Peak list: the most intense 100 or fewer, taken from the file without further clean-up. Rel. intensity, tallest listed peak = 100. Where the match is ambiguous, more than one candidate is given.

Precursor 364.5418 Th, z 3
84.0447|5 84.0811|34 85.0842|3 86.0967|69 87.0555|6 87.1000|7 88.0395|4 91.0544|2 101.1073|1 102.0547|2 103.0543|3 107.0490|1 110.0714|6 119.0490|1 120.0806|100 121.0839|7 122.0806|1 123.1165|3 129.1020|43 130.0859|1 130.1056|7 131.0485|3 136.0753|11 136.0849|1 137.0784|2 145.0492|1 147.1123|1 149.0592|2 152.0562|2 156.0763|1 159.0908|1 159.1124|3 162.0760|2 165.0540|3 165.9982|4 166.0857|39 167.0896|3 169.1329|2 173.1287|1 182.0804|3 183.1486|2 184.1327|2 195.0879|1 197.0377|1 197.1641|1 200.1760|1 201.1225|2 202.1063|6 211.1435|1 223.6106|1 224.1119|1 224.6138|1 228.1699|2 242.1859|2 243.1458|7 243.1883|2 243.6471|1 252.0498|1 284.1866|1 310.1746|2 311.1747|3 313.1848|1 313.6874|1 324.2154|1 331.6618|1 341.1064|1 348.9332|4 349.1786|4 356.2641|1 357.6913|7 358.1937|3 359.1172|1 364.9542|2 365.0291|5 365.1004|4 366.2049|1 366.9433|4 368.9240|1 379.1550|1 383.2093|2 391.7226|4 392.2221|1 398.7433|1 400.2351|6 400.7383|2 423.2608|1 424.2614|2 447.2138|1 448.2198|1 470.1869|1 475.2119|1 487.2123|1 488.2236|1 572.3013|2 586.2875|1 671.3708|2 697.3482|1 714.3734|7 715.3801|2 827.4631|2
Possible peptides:
#1 KVKENDIVF - 98%
Molecular formula: C50H82N12O15 | Error: +1.2 ppm | Intensity explained: 61% | Bond coverage: 5 of 8 | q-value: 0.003 | Source protein: tRNA (guanine(10)-N(2))-methyltransferase TRMT11 (TRMT11, Q7Z4G4) | Protein positions: 212-220 | Neutral mass: 1090.604 Da
What each peak is:
84.0447,Imm-E-H2O
84.0811,Imm-K-NH3
85.0842,Imm-K-NH3 13C
86.0967,Imm-L/I
87.0555,Imm-N
87.1000,Imm-L/I 13C
88.0395,Imm-D
101.1073,a1
102.0547,Imm-E
120.0806,Imm-F
121.0839,Imm-F 13C
166.0857,y1
167.0896,y1 13C
200.1760,a2
211.1435,b2-NH3
228.1699,b2
341.1064,END-H2O internal
349.1786,b6-NH3^2+
356.2641,b3
357.6913,b6^2+
358.1937,b6^2+ 13C
359.1172,END internal
487.2123,KEND internal
697.3482,b6-NH3
714.3734,b6
715.3801,b6 13C
827.4631,b7

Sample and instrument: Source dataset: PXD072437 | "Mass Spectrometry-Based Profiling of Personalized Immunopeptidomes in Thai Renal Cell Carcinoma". The sample was taken from Homo sapiens. Sample details: material: kidney tumour tissue; clinical group: renal cell carcinoma; extract: HLA class I immunopeptides (W6/32 immunoprecipitation); fraction: 2. Sample preparation did not include digestion with a protease. Instrument used: Q Exactive HF.